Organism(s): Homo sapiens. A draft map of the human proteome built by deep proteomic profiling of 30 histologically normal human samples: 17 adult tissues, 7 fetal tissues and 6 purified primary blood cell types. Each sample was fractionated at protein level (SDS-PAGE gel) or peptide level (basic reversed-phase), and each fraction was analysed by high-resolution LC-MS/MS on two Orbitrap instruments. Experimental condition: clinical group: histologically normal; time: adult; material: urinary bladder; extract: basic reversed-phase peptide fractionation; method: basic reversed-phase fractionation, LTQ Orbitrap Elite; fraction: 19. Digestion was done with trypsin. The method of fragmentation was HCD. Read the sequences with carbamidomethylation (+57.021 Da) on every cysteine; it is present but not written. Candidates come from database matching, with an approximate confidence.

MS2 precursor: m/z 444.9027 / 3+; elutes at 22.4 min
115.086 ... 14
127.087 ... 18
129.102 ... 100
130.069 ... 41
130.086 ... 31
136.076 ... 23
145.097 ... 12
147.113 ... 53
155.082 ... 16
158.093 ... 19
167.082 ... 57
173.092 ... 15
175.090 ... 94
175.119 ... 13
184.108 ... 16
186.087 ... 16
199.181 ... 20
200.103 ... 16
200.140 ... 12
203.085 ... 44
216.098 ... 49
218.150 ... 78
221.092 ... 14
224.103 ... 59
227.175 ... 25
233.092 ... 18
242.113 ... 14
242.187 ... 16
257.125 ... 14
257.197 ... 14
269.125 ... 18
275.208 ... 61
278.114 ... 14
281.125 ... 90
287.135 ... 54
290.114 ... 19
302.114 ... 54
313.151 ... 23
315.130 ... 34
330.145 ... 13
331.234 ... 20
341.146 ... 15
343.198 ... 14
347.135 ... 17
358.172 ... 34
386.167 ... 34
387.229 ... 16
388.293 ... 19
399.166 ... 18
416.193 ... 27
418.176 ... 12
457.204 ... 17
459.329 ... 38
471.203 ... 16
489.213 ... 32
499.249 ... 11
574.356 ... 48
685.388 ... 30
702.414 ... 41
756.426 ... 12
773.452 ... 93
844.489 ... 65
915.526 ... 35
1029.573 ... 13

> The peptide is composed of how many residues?
Residues: 13.

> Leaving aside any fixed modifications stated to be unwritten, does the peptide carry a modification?
Yep: deamidation on N9.

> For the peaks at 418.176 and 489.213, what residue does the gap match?
Observed 71.037, residue mass 71.037, matched to alanine (A).

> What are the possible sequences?
MATNAAAQN[Deamidated]AIKK (very strong)

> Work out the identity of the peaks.
129.102 (y1-H2O+) | 175.090 (a2+) | 773.452 (y7+) | 844.489 (y8+) | 275.208 (y2+) | 287.135 (ATN internal) | 147.113 (y1+) | 574.356 (y5+) | 203.085 (b2+) | 702.414 (y6+) | 459.329 (y4+) | 915.526 (y9+) | 358.172 (ATNA internal) | 386.167 (AAQN[Deamidated] internal) | 315.130 (AQN[Deamidated] internal) | 489.213 (b5+) | 130.086 (y1-NH3+) | 685.388 (y6-NH3+) | 388.293 (y3+) | 269.125 (ATN-H2O internal) | 387.229 (y7++) | 471.203 (b5-H2O+) | 257.197 (y2-H2O+) | 257.125 (NAA internal) | 343.198 (y6-NH3++) | 1029.573 (y10+) | 418.176 (b4+) | 756.426 (y7-NH3+)